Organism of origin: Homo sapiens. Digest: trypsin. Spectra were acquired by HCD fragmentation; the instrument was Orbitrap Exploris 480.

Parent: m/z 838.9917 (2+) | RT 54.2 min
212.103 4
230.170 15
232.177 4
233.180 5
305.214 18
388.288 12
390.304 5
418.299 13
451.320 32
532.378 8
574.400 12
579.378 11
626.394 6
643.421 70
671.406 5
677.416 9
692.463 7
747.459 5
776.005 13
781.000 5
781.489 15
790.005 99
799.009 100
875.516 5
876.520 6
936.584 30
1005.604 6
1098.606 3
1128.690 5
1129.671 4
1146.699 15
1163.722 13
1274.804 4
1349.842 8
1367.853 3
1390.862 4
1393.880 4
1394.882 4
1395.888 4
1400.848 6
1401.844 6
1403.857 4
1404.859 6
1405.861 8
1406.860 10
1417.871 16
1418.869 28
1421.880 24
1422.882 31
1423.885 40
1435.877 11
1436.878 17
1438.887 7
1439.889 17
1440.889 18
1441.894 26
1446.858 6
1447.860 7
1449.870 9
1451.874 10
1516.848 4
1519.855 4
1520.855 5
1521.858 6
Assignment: [+304.2071]-LRS[+79.9663]PFLQK[+304.2071]
Estimated probability: 99%
Calculated mass: 1675.9672 Da | Explained intensity: 34% | Backbone bonds with an ion: 6 of 7 | From protein: Drebrin-like protein (DBNL, Q9UJU6) | Protein positions: 281-288 | Species: Homo sapiens | Stretches of unproven order: P4-F5
Assignments: cleaved tag 305.21, a1 390.30, b1 418.30, y1 451.32, b2 574.40, y2 579.38, b3-H3PO4 643.42, y3 692.46, prec-H3PO4²⁺ 790.01, y5 936.58, y6-H3PO4 1005.60, b6 1098.61, b7-H3PO4 1128.69